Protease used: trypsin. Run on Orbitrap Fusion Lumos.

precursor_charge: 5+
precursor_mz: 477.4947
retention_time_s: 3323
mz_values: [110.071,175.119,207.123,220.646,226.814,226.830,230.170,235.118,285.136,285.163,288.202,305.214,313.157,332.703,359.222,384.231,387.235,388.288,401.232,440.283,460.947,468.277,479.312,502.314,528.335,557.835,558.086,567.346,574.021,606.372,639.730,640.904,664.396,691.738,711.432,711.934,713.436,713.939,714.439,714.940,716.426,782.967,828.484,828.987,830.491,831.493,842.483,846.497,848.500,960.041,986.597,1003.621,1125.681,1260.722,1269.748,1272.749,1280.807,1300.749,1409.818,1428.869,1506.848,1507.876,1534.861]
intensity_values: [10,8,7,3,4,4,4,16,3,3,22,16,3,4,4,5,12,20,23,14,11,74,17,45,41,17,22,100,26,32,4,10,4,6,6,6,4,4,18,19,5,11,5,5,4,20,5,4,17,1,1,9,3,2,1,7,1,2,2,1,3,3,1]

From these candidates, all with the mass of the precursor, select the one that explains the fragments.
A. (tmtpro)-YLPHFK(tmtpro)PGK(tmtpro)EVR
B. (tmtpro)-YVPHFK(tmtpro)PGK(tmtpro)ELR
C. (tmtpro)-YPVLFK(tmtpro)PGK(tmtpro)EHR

B, namely (tmtpro)-YVPHFK(tmtpro)PGK(tmtpro)ELR.

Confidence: 99%
Identified fragments: {"110.071": "H immonium", "175.119": "y1", "207.123": "int(PH-CO)", "235.118": "int(PH)", "285.136": "int(HF)", "288.202": "y2", "305.214": "intact tag", "401.232": "b4^2", "440.283": "a1", "460.947": "b6^3", "468.277": "b1", "479.312": "y7^3", "502.314": "y6^2", "528.335": "y8^3", "567.346": "b2", "574.021": "y9^3", "606.372": "y10^3", "664.396": "b3", "716.426": "int(PGK(tmtpro)E)", "986.597": "y6-NH3", "1003.621": "y6"}